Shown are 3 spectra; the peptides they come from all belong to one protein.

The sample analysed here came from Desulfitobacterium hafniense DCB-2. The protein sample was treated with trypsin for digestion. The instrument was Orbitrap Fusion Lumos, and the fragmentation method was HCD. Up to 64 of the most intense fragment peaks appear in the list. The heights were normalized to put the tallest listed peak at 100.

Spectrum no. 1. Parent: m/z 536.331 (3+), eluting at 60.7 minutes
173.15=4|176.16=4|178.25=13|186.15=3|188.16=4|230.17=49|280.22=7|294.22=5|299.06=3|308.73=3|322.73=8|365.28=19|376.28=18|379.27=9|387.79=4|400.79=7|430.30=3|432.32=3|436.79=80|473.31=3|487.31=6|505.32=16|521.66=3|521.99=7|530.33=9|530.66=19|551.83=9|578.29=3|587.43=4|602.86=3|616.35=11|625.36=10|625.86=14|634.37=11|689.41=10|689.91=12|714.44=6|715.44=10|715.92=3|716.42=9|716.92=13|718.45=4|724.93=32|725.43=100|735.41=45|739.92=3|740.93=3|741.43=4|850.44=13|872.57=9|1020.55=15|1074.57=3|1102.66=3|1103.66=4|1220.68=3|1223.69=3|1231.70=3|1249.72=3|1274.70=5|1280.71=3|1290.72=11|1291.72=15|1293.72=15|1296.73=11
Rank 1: (tmt)-K(tmt)GLDTEEK(tmt) - 99%
Peak assignments:
173.15=4 (n/a)|176.16=4 (n/a)|178.25=13 (n/a)|186.15=3 (n/a)|188.16=4 (n/a)|230.17=49 (cleaved tag)|280.22=7 (n/a)|294.22=5 (b1++)|299.06=3 (n/a)|308.73=3 (n/a)|322.73=8 (b2++)|365.28=19 (n/a)|376.28=18 (y1)|379.27=9 (b3++)|387.79=4 (n/a)|400.79=7 (n/a)|430.30=3 (n/a)|432.32=3 (n/a)|436.79=80 (b4++)|473.31=3 (n/a)|487.31=6 (b5++)|505.32=16 (y2)|521.66=3 (n/a)|521.99=7 (n/a)|530.33=9 (precursor-H2O+++)|530.66=19 (n/a)|551.83=9 (b6++)|578.29=3 (n/a)|587.43=4 (b1)|602.86=3 (n/a)|616.35=11 (b7++)|625.36=10 (n/a)|625.86=14 (n/a)|634.37=11 (y3)|689.41=10 (n/a)|689.91=12 (n/a)|714.44=6 (n/a)|715.44=10 (n/a)|715.92=3 (n/a)|716.42=9 (n/a)|716.92=13 (n/a)|718.45=4 (n/a)|724.93=32 (n/a)|725.43=100 (n/a)|735.41=45 (y4)|739.92=3 (n/a)|740.93=3 (n/a)|741.43=4 (n/a)|850.44=13 (y5)|872.57=9 (b4)|1020.55=15 (y7)|1074.57=3 (n/a)|1102.66=3 (b6)|1103.66=4 (b6 isotope)|1220.68=3 (n/a)|1223.69=3 (n/a)|1231.70=3 (b7)|1249.72=3 (n/a)|1274.70=5 (n/a)|1280.71=3 (n/a)|1290.72=11 (n/a)|1291.72=15 (n/a)|1293.72=15 (n/a)|1296.73=11 (n/a)

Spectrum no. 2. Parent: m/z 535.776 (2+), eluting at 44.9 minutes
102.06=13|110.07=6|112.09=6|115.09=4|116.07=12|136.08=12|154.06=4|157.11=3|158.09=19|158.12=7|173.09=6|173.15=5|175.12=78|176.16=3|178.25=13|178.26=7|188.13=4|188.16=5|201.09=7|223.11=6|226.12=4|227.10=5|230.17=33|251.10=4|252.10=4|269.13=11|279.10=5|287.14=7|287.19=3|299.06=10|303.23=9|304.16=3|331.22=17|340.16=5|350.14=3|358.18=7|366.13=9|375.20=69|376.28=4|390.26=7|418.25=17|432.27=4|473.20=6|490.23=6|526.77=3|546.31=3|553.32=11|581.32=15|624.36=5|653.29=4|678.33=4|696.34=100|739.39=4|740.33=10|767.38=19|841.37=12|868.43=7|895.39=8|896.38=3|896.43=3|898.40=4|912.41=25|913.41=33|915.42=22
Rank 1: (tmt)-TSYDAER - 99%
Peak assignments:
102.06=13 (immonium E)|110.07=6 (n/a)|112.09=6 (immonium R-NH3)|115.09=4 (n/a)|116.07=12 (n/a)|136.08=12 (immonium Y)|154.06=4 (n/a)|157.11=3 (y1-H2O)|158.09=19 (y1-NH3)|158.12=7 (n/a)|173.09=6 (int(AE-CO))|173.15=5 (n/a)|175.12=78 (y1)|176.16=3 (n/a)|178.25=13 (n/a)|178.26=7 (n/a)|188.13=4 (n/a)|188.16=5 (n/a)|201.09=7 (int(AE))|223.11=6 (int(SY-CO))|226.12=4 (n/a)|227.10=5 (n/a)|230.17=33 (cleaved tag)|251.10=4 (int(SY))|252.10=4 (n/a)|269.13=11 (n/a)|279.10=5 (int(YD))|287.14=7 (y2-NH3)|287.19=3 (n/a)|299.06=10 (n/a)|303.23=9 (a1)|304.16=3 (y2)|331.22=17 (b1)|340.16=5 (n/a)|350.14=3 (int(YDA))|358.18=7 (y3-NH3)|366.13=9 (int(SYD))|375.20=69 (y3)|376.28=4 (n/a)|390.26=7 (a2)|418.25=17 (b2)|432.27=4 (n/a)|473.20=6 (y4-NH3)|490.23=6 (y4)|526.77=3 (precursor-H2O++)|546.31=3 (n/a)|553.32=11 (a3)|581.32=15 (b3)|624.36=5 (n/a)|653.29=4 (y5)|678.33=4 (b4-H2O)|696.34=100 (b4)|739.39=4 (a5)|740.33=10 (y6)|767.38=19 (b5)|841.37=12 (n/a)|868.43=7 (a6)|895.39=8 (n/a)|896.38=3 (n/a)|896.43=3 (b6)|898.40=4 (n/a)|912.41=25 (n/a)|913.41=33 (n/a)|915.42=22 (n/a)

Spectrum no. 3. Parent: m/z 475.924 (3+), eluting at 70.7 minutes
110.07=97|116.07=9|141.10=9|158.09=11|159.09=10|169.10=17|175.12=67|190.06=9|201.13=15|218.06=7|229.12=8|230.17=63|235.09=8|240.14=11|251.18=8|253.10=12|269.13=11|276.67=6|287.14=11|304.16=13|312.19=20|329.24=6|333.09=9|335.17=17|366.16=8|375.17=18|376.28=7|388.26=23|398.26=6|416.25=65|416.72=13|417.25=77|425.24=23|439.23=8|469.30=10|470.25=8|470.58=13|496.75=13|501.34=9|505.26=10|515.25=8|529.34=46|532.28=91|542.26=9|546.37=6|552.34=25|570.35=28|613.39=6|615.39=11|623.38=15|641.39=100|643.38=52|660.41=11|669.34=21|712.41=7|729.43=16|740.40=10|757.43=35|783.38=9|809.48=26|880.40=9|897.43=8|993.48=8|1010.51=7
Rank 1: (tmt)-WLNNHDLER - 99%
Peak assignments:
110.07=97 (immonium H)|116.07=9 (n/a)|141.10=9 (n/a)|158.09=11 (y1-NH3)|159.09=10 (immonium W)|169.10=17 (n/a)|175.12=67 (y1)|190.06=9 (n/a)|201.13=15 (int(DL-CO))|218.06=7 (n/a)|229.12=8 (int(DL))|230.17=63 (cleaved tag)|235.09=8 (n/a)|240.14=11 (n/a)|251.18=8 (n/a)|253.10=12 (int(HD))|269.13=11 (n/a)|276.67=6 (n/a)|287.14=11 (y2-NH3)|304.16=13 (y2)|312.19=20 (n/a)|329.24=6 (n/a)|333.09=9 (n/a)|335.17=17 (y5++)|366.16=8 (n/a)|375.17=18 (n/a)|376.28=7 (n/a)|388.26=23 (a1)|398.26=6 (n/a)|416.25=65 (b1)|416.72=13 (n/a)|417.25=77 (y3)|425.24=23 (n/a)|439.23=8 (b5-NH3++)|469.30=10 (n/a)|470.25=8 (precursor-NH3+++)|470.58=13 (precursor-NH3+++ isotope)|496.75=13 (b6-NH3++)|501.34=9 (a2)|505.26=10 (b6++)|515.25=8 (y4-NH3)|529.34=46 (b2)|532.28=91 (y4)|542.26=9 (n/a)|546.37=6 (n/a)|552.34=25 (n/a)|570.35=28 (n/a)|613.39=6 (n/a)|615.39=11 (a3)|623.38=15 (n/a)|641.39=100 (n/a)|643.38=52 (b3)|660.41=11 (n/a)|669.34=21 (y5)|712.41=7 (n/a)|729.43=16 (a4)|740.40=10 (b4-NH3)|757.43=35 (b4)|783.38=9 (y6)|809.48=26 (n/a)|880.40=9 (y7-NH3)|897.43=8 (y7)|993.48=8 (y8-NH3)|1010.51=7 (y8)

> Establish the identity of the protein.
Chromosome segregation ATPase-like protein (Dhaf_2035, B8FRF7).

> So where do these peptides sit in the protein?
KGLDTEEK (794-801), TSYDAER (1028-1034), WLNNHDLER (1177-1185).

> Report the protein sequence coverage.
Together they cover 24 out of 1370 residues (2%).